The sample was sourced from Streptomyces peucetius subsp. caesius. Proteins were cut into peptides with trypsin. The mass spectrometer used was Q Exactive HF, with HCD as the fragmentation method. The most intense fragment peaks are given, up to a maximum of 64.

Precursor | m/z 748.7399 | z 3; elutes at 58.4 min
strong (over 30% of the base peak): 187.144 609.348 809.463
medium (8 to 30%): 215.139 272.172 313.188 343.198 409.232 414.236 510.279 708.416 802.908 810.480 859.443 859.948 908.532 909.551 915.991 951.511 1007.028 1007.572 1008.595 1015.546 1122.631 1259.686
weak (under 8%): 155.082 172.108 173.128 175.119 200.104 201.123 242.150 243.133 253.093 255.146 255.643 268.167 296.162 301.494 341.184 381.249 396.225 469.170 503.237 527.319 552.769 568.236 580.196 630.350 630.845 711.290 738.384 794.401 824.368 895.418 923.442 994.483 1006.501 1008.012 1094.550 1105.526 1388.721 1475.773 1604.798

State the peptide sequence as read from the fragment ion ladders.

In neutral form, the 3+ precursor at m/z 748.7399 has a mass of 2243.198 Da.

The y series goes from the C-terminus, and its starting value is water plus a proton (19.018):
y1 175.119: +156.101 = R
y2 272.172: +97.053 = P
y3 409.232: +137.060 = H
y4 510.279: +101.047 = T
y5 609.348: +99.069 = V
y6 708.416: +99.068 = V
y7 809.463: +101.047 = T
y8 908.532: +99.069 = V
y10 1122.631: +214.099 = possibly D + V
y11 1259.686: +137.055 = H
y12 1388.721: +129.035 = E
y13 1475.773: +87.052 = S
y14 1604.798: +129.025 = E
The last y ion falls 639.41 short of MH+, which corresponds to a gap, left open

For the b series, read from the N-terminus and start from a proton (1.007):
b2 215.139: +214.132 = possibly L/I + T
b3 343.198: +128.059 = Q
b4 414.236: +71.038 = A
b5 527.319: +113.083 = L/I

The complement of y 1604.798 lies 113.10 from b 527.319: L/I

From these steps alone: <gap 214.132>QALLESEH<gap 214.099>VTVVTHPR. Mass does not tell L from I, so L stands for either.

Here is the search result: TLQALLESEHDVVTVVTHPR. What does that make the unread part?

214.132: TL, 214.132 by calculation
214.099: DV, 214.095 by calculation
Total: 2243.191 Da calculated, 2243.198 Da from the precursor.

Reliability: 0.99
Assignments: 187.144 (a2), 809.463 (y7), 609.348 (y5), 908.532 (y8), 272.172 (y2), 510.279 (y4), 215.139 (b2), 1122.631 (y10), 1007.028 (y18-NH3^2+), 859.948 (y15^2+ 13C), 708.416 (y6), 951.511 (y17^2+), 343.198 (b3), 409.232 (y3), 414.236 (b4), 313.188 (internal LQA), 915.991 (y16^2+), 859.443 (y15^2+), 1259.686 (y11), 802.908 (y14^2+), 1015.546 (y18^2+), 200.104 (internal QA), 1475.773 (y13), 242.150 (internal LQ), 738.384 (y13^2+), 172.108 (internal QA-CO), 253.093 (internal HD), 630.350 (y11^2+), 396.225 (b4-H2O), 175.119 (y1), 255.146 (y2-NH3), 469.170 (internal SEHD), 1604.798 (y14), 243.133 (internal LE), 1388.721 (y12), 527.319 (b5), 201.123 (internal VT), 255.643 (y4^2+), 173.128 (internal VT-CO)